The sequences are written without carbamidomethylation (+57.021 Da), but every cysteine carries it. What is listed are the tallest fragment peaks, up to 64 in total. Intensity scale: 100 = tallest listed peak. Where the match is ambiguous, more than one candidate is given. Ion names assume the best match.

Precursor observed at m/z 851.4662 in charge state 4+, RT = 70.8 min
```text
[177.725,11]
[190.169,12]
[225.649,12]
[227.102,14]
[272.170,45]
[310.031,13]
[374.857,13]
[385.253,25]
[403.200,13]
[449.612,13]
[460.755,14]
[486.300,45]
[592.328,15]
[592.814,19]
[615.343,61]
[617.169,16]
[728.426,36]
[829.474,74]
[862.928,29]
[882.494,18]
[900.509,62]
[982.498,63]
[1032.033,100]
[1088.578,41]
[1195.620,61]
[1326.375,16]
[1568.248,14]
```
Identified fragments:
- 272.170: y2
- 385.253: y3
- 486.300: y4
- 592.814: b12^2+
- 615.343: y5
- 728.426: y6
- 829.474: y7
- 862.928: b17^2+
- 882.494: y8-H2O
- 900.509: y8
- 982.498: b20^2+
- 1032.033: b21^2+
- 1088.578: b22^2+
- 1195.620: b24^2+
Shortlist:
1. TGINTDAGKNLVGAFHQPAAVLVDLATLETLPR (probable, 90%)
PTMs: none
Formula: C151H248N42O47
Monoisotopic mass: 3401.8307 Da
Bond coverage: 13 of 32
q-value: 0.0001
Organism: Mycolicibacterium smegmatis
Order not shown by the fragments: T1-V12, G13-Q17, P18-A20, V23-D24, P32-R33

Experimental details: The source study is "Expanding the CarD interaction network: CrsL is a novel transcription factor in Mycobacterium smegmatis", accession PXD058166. Taxon: Mycolicibacterium smegmatis. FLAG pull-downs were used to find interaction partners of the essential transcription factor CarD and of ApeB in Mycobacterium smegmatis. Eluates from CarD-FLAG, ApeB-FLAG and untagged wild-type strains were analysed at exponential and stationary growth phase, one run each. Sample conditions: material: cells; genotype: ApeB-FLAG; treatment: anhydrotetracycline induction; dose: 10 ng/mL anhydrotetracycline; time: stationary phase (24 h); medium: Middlebrook 7H9 with 0.2% glycerol and 0.05% Tween 80; extract: anti-FLAG immunoprecipitation eluate. Peptides were produced with trypsin as the protease. Spectra from Orbitrap Fusion Lumos, fragmentation method HCD.